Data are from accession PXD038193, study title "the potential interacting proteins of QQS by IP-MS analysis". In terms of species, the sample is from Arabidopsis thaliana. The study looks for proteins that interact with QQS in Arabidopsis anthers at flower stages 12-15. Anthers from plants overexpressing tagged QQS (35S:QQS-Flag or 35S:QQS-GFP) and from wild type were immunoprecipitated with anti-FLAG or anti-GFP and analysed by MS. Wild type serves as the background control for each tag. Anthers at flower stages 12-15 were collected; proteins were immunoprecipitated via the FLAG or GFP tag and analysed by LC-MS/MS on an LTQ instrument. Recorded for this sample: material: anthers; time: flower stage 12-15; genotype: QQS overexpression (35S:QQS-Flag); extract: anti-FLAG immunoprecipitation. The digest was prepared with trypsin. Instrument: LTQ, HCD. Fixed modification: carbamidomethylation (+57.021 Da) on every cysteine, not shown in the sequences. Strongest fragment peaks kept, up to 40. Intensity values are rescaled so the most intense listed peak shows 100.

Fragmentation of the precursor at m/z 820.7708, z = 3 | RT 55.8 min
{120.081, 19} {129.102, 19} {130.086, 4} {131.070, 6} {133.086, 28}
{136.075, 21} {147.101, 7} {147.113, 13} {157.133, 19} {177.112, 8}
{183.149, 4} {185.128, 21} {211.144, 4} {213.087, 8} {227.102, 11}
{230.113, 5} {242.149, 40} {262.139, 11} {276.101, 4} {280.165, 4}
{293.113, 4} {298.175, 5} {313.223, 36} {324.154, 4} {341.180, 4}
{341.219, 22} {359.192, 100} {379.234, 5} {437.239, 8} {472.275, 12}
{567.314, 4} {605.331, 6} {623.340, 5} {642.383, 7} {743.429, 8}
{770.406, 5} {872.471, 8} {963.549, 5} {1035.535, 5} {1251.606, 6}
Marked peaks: 147.113 = y1 +K; 262.139 = y2 +D; 359.192 = y3 +P; 472.275 = y4 +I; 642.383 = y6 +GL; 743.429 = y7 +T; 872.471 = y8 +E; 1035.535 = y9 +Y; 1251.606 = y11 +DT; 185.128 = b2 +AI; 242.149 = b3 +G; 341.219 = b4 +V; 567.314 = b6 +PE; 963.549 = b10; 129.102 = y1-H2O; 130.086 = y1-NH3; 341.180 = y3-H2O; 157.133 = a2; 313.223 = a4; 183.149 = internal-PL-CO; 211.144 = internal-PL; 213.087 = internal-PD; 227.102 = internal-PE; 280.165 = internal-PLS-H2O; 293.113 = internal-YE; 298.175 = internal-PLS; 324.154 = internal-PEP; 437.239 = internal-PEPL; 623.340 = internal-PEPLSV; 120.081 = Imm-F; 136.075 = Imm-Y
Sequence: AIGVPEPLSVFVDTYETGLIPDK, probability 99%
Mods: none
Elemental formula: C114H178N24O36
Mass error: +2.8 ppm
Matched intensity: 86%
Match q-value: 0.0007
Measured neutral mass: 2459.291 Da
Residues the ladder does not order: A1-I2, P5-E6, P7-V10, F11-V12, D13-T14, G18-L19